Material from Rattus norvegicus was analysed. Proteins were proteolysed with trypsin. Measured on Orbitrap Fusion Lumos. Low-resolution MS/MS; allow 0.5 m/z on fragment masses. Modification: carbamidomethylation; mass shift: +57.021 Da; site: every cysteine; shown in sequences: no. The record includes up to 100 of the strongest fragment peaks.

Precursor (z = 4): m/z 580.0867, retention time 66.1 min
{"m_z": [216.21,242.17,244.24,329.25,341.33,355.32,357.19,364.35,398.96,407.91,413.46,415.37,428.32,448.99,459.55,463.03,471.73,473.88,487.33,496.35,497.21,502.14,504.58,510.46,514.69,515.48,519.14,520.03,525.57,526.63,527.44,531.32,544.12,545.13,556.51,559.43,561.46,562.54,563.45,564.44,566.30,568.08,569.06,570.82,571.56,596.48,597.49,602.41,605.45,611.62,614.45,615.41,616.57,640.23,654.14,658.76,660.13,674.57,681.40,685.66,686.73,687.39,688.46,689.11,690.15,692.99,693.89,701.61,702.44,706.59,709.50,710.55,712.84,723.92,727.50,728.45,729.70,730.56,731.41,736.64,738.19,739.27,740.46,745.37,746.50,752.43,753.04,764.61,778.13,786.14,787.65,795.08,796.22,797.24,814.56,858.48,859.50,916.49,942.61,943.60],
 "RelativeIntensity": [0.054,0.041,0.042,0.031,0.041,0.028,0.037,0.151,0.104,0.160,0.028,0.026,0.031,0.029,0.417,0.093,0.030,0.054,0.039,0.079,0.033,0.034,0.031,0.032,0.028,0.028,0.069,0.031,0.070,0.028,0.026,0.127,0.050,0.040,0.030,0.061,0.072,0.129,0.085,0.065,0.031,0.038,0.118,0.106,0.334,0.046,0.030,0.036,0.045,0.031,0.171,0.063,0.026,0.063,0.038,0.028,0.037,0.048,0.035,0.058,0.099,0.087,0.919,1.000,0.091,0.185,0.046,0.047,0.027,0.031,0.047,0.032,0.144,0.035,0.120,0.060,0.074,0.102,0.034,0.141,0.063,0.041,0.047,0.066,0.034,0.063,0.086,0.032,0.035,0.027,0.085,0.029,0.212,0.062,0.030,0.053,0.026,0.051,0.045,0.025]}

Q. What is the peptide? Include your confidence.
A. LQVSSVLSQPLAQAAVKLEHAK
Est. probability: 99%

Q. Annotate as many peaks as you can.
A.
242.17	b2
341.33	b3
364.35	b7++
407.91	b8++
428.32	b4
459.55	y13+++
531.32	y15+++
569.06	y16+++
614.45	b6
615.41	b6 13C
688.46	y13++
692.99	y20+++
727.50	b7
728.45	b7 13C
796.22	y15++
814.56	b8
942.61	b9
943.60	b9 13C

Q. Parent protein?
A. Dolichyl-diphosphooligosaccharide--protein glycosyltransferase subunit 2 (Rpn2, P25235), residues 290 to 311.

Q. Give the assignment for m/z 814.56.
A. Ion b8 is the peak at m/z 814.56: the first 8 residues (LQVSSVLS), charge 1+.